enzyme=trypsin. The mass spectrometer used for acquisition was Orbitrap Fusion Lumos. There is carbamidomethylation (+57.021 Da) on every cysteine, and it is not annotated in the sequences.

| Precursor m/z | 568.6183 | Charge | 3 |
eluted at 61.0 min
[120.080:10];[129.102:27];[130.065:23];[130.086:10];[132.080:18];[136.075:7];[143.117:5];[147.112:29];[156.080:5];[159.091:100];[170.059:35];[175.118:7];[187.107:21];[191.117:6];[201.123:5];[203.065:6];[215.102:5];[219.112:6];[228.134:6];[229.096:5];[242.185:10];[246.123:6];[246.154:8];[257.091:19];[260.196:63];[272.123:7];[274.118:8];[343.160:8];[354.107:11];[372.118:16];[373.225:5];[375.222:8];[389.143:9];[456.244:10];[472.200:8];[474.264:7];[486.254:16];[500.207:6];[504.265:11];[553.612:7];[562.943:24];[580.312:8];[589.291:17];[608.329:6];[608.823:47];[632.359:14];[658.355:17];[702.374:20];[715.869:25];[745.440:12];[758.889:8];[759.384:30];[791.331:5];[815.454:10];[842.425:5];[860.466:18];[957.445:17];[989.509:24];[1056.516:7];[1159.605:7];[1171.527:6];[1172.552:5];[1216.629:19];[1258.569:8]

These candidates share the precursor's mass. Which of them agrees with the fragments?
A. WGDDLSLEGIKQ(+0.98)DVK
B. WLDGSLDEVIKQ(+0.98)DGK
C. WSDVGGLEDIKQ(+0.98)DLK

Choice C, WSDVGGLEDIKQ(+0.98)DLK. Matched b and y ions stand at 2 for A, 2 for B and 18 for C.

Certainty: almost certain, 99%
Matched peaks: 159.091 is imm(W) | 260.196 is y2 | 608.823 is y11²⁺ | 759.384 is y14²⁺ | 147.112 is y1 | 129.102 is y1-H2O | 715.869 is y13²⁺ | 989.509 is y8 | 562.943 is p-NH3³⁺ | 187.107 is DV-CO internal | 1216.629 is y11 | 860.466 is y7 | 658.355 is y12²⁺ | 486.254 is y4-H2O | 632.359 is y5 | 745.440 is y6 | 504.265 is y4 | 130.086 is y1-NH3 | 242.185 is y2-H2O | 389.143 is b3 | 580.312 is y10²⁺ | 274.118 is b2 | 375.222 is y3 | 272.123 is DVG internal | 1159.605 is y10 | 246.123 is a2 | 203.065 is SD internal | 228.134 is GGL internal | 373.225 is y6²⁺ | 215.102 is DV internal